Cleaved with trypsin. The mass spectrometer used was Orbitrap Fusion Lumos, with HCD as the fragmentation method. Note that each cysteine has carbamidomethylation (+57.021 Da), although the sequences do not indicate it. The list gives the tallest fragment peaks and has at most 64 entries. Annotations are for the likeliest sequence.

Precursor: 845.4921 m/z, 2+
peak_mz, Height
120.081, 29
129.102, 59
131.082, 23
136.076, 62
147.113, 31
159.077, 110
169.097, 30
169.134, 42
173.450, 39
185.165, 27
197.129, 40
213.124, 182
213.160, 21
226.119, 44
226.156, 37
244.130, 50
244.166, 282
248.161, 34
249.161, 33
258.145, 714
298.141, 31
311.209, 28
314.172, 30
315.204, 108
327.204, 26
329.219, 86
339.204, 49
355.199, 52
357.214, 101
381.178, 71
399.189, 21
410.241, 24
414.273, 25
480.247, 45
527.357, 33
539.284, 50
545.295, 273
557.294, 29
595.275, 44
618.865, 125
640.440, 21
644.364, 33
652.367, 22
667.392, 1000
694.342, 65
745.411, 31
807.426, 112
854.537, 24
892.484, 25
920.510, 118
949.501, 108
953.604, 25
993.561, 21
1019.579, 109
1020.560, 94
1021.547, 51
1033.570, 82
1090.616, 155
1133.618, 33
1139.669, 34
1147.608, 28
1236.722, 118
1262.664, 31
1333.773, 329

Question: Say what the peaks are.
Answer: 147.113 [y1], 244.166 [y2], 315.204 [y3], 414.273 [y4], 527.357 [y5], 640.440 [y6], 854.537 [y8], 953.604 [y9], 1139.669 [y11], 1236.722 [y12], 618.865 [y12++], 1333.773 [y13], 667.392 [y13++], 159.077 [b2], 258.145 [b3], 357.214 [b4], 129.102 [y1-H2O], 226.156 [y2-H2O], 339.204 [b4-H2O], 131.082 [a2], 329.219 [a4], 169.097 [int(PA)], 169.134 [int(VP-CO)], 185.165 [int(VI-CO)], 197.129 [int(VP)], 213.160 [int(VI)], 314.172 [int(VDV)], 381.178 [int(PPAD)], 480.247 [int(PPADV)], 595.275 [int(PPADVD)]

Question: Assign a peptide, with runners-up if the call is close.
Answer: TGVVPPADVDVILVAPK
Estimated confidence: confident, 99%

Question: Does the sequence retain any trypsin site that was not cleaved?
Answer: No, none.